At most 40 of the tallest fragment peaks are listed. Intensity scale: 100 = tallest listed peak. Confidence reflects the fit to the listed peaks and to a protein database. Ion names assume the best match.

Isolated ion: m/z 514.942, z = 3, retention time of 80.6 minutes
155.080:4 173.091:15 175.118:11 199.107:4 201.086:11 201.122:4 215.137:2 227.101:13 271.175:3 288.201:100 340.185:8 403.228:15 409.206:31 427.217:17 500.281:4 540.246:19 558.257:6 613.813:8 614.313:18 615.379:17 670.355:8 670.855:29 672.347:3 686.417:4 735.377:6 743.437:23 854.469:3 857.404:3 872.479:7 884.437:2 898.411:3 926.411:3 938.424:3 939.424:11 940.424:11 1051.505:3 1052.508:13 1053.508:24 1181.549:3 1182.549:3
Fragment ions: {"y1": 175.118, "y2": 288.201, "y3": 403.228, "y5": 615.379, "y6": 686.417, "y7": 743.437, "y8": 872.479, "b2": 227.101, "b3": 340.185, "b4": 427.217, "b5": 558.257, "b8": 857.404, "y2-NH3": 271.175, "y8-H2O": 854.469, "b4-H2O": 409.206, "b5-H2O": 540.246, "a2": 199.107, "IS internal": 201.122}
Putative peptide: [Delta:H(2)C(2)]-AEISMLEGAVLDIR [90%]
Modified residues: an acetaldehyde adduct on the N-terminus | Calculated monoisotopic mass: 1541.8123 Da | Bonds covered: 11 of 13 | Protein match: Glutathione S-transferase class-mu 26 kDa isozyme (P08515) | Order taken from the database: A1-E2, V10-L11

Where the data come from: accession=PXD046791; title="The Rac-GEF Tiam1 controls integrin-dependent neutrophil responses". The specimen is from Mus musculus. Experimental condition: material: neutrophils; treatment: fMLP; bait GST-Rac1-G15A; extract: GST-Rac1-G15A pull-down, high-pH reversed-phase fractions. Digestion was done with trypsin. MS instrument: Orbitrap Fusion Lumos | fragmentation: HCD.